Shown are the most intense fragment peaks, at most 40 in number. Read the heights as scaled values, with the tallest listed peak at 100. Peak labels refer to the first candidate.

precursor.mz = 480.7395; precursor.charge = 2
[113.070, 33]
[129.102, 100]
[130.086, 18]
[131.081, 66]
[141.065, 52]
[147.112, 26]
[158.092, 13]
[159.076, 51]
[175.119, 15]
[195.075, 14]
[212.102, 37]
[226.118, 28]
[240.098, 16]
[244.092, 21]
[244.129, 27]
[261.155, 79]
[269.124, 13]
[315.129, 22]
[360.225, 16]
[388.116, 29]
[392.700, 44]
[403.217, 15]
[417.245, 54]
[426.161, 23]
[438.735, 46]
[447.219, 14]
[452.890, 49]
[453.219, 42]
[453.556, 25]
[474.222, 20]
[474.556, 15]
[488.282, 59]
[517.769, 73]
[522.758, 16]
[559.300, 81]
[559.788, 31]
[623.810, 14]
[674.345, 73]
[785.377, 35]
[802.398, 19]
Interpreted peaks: 129.10 = y1-H2O | 130.09 = y1-NH3 | 131.08 = a2 | 141.07 = b2-H2O | 147.11 = y1 | 159.08 = b2 | 244.09 = QD internal | 244.13 = y2-NH3 | 261.16 = y2 | 269.12 = b3-H2O | 315.13 = QDA internal | 360.23 = y3 | 392.70 = y8-H2O(2+) | 417.25 = y4 | 488.28 = y5 | 674.35 = y7 | 785.38 = y8-NH3 | 802.40 = y8
Best candidate: GTQDAAGVNK (prob. 99%)
Chemical formula: C38H65N13O16
Monoisotopic mass: 959.4672 Da
Cleavages seen: 7 of 9
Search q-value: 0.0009
Stretches of unproven order: G1-T2, D4-A5

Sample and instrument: Peptides were produced with trypsin as the protease. Fragmentation: HCD; instrument: Orbitrap Exploris 480.